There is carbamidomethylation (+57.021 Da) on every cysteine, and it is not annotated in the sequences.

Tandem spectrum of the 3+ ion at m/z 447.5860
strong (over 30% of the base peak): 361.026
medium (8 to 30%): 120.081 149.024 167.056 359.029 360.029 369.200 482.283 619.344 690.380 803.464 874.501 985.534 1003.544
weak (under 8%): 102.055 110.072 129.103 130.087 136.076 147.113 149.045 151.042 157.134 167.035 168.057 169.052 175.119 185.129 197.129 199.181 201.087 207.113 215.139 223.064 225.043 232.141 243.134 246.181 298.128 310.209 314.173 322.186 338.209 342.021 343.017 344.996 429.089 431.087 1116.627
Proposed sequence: [-17.0265]-QLLEALAHLHGR
Confidence in the match: confident
Modifications: cyclisation to pyroglutamate on the N-terminus
Molecular formula: C60H97N19O16
Error: +0.1 ppm
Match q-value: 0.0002
Protein: Protein kinase, putative (30J2.65, Q585U8)
Position in protein: 112-123
Taxon: Trypanosoma brucei
Measured neutral mass: 1339.736 Da
Stretches of unproven order: Q1-L2
What each peak is: imm. E (102.06); imm. H (110.07); y1 (175.12); a2 (197.13); b2-H2O (207.11); y2 (232.14); a3 (310.21); int(LEA) (314.17); int(LAH) (322.19); b3 (338.21); y3 (369.20); y4 (482.28); y5 (619.34); y6 (690.38); y7 (803.46); y8 (874.50); y9-H2O (985.53); y9 (1003.54); y10 (1116.63)

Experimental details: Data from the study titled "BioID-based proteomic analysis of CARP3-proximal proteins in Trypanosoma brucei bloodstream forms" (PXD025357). The sample was prepared from Trypanosoma brucei. The sample: material: cells; time: bloodstream form. Protein cleavage by trypsin. Instrument for these spectra: Q Exactive. Processing: isotope clusters collapsed and converted to charge 1; other peaks left as measured.